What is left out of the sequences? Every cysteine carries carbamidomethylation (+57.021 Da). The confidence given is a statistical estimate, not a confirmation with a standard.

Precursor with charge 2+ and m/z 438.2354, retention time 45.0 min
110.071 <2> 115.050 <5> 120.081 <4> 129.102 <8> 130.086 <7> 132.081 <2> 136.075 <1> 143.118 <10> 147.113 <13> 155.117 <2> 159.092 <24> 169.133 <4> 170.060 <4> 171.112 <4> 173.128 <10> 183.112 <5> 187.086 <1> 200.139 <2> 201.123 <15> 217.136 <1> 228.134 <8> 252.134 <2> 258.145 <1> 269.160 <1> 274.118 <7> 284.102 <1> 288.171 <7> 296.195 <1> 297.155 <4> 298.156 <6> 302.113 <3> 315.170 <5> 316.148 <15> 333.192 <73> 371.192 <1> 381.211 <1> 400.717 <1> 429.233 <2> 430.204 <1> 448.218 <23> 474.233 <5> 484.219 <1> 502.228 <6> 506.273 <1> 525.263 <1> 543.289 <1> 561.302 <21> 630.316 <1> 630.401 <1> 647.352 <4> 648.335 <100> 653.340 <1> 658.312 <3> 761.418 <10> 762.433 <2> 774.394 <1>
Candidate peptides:
- GGLSLN(+0.98)WK (confidence 99%)
PTMs: deamidation on N6 | Monoisotopic mass: 874.4549 Da | Share of listed intensity explained: 85% | Bond coverage: 6 of 7 | Protein match: Patatin-like phospholipase domain-containing protein 5 (PNPLA5, Q7Z6Z6) | Stretches of unproven order: none
Peak labels:
147.113 → y1
333.192 → y2
448.218 → y3
561.302 → y4
648.335 → y5
761.418 → y6
381.211 → y6++
115.050 → b2
228.134 → b3
129.102 → y1-H2O
130.086 → y1-NH3
543.289 → y4-H2O
400.717 → y7-H2O++
297.155 → b4-H2O
525.263 → b6-H2O
200.139 → a3
429.233 → parent-H2O++
143.118 → internal GL-CO
171.112 → internal GL
173.128 → internal LS-CO
183.112 → internal LS-H2O
201.123 → internal LS
258.145 → internal GLS
274.118 → internal N(+0.98)W-CO
302.113 → internal N(+0.98)W
316.148 → internal SLN(+0.98)
502.228 → internal SLN(+0.98)W
159.092 → Imm-W

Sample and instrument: Species sampled: Homo sapiens. The proteins had been digested by trypsin. Note that fragmentation was by HCD.